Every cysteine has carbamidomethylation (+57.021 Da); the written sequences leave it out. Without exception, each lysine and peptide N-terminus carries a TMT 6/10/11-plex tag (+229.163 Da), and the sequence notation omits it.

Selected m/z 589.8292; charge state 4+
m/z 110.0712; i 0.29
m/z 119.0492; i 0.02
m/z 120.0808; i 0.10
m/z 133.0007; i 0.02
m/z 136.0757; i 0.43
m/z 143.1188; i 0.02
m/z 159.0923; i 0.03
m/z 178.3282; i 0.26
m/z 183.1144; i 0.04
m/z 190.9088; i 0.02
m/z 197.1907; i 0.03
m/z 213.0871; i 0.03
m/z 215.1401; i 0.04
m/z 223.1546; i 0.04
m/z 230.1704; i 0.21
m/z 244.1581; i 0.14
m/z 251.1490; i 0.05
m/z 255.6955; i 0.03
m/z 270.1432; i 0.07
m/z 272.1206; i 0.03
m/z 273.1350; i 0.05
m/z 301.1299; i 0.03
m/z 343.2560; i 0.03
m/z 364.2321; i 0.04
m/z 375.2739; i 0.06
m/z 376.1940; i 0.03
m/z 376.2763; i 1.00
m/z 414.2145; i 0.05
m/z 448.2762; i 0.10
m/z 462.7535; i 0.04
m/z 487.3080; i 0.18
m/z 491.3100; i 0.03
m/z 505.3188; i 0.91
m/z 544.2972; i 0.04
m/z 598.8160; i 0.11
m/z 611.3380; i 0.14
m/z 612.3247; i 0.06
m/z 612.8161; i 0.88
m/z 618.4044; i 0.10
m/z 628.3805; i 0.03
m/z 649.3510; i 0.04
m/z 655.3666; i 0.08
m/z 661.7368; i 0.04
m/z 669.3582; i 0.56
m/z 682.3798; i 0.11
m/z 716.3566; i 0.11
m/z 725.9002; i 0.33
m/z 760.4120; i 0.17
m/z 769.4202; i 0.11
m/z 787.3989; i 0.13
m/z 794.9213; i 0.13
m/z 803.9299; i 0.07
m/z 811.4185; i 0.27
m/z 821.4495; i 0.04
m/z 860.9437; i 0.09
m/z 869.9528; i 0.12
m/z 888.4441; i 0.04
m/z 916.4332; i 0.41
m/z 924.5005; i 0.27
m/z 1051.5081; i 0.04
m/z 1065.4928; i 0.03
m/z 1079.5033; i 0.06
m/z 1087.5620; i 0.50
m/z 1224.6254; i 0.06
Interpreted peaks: y1 = 376.2763; y2 = 505.3188; y3 = 618.4044; b2 = 448.2762; b3 = 611.3380; b4 = 682.3798; b5 = 811.4185; b6 = 924.5005; b7 = 1087.5620; b8 = 1224.6254; b8^2+ = 612.8161; b9^2+ = 669.3582; b10^2+ = 725.9002; b11^2+ = 769.4202; b13^2+ = 869.9528; y2-H2O = 487.3080; y2-H2O^2+ = 244.1581; b11-H2O^2+ = 760.4120; b12-H2O^2+ = 803.9299; b13-H2O^2+ = 860.9437; internal HI-CO = 223.1546; internal HI = 251.1490; internal YH-CO = 273.1350; internal YH = 301.1299; internal HII = 364.2321; internal LYH = 414.2145; Imm-H = 110.0712; Imm-F = 120.0808; Imm-Y = 136.0757; intact tag = 230.1704
Interpretation: AFYAELYHIISSNLEK
Probability: 0.99
Alternatives: none
Mods: only the fixed ones
Calculated monoisotopic mass: 2355.2880 Da
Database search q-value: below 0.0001
Source protein: Proteasome activator complex subunit 2 (PSME2, Q9UL46)
Residues the ladder does not order: A1-F2, S12-N13

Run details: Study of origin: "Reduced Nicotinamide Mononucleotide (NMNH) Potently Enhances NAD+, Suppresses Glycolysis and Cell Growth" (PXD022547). The sample originates from Homo sapiens. Recorded for this sample: material: cultured cells. Protease: trypsin. Fragmentation was carried out by HCD, with Orbitrap Fusion Lumos as the instrument.